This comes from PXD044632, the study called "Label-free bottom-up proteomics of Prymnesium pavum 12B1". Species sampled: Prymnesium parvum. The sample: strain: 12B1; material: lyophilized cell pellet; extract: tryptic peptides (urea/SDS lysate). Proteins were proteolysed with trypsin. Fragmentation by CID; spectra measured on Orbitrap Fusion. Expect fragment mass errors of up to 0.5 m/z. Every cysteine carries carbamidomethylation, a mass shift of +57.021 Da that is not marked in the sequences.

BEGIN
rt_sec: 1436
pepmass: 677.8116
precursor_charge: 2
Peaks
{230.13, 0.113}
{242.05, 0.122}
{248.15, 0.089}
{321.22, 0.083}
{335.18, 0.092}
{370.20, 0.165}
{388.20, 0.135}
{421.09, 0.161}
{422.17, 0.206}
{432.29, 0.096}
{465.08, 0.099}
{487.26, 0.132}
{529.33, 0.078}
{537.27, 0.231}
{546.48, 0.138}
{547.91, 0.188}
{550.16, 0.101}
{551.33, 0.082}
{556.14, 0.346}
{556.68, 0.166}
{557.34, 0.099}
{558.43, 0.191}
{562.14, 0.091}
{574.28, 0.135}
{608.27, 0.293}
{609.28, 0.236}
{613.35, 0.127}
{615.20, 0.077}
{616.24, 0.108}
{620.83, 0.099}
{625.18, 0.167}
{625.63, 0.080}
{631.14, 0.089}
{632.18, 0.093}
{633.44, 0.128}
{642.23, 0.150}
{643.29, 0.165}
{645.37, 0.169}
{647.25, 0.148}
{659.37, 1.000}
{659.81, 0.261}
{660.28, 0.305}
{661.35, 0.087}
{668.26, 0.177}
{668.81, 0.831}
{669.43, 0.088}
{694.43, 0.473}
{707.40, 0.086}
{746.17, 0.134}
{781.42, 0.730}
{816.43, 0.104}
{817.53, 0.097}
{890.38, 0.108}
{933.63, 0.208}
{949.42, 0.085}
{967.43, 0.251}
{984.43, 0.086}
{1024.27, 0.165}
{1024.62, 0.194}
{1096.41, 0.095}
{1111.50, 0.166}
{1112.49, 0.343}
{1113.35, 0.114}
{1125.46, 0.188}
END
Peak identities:
668.81 p-H2O++
781.42 y8
694.43 y7
556.14 b6-H2O
967.43 y9
933.63 b10
422.17 y4
1024.62 y10
1125.46 y11
643.29 b7-H2O
370.20 b5-H2O
574.28 b6
388.20 b5
230.13 b3
550.16 y5
335.18 y3
248.15 y2
Suggested sequence: TGATGWSGSQSSTK
Probability correct: 99%
Monoisotopic mass: 1353.6161 Da | Mass error: -5.5 ppm | Backbone bonds with an ion: 9 of 13 | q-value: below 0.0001 | Protein: Uncharacterized protein (AB1Y20_012611, A0AB34IIC2) | Stretches of unproven order: T1-A3, G8-S9, T13-K14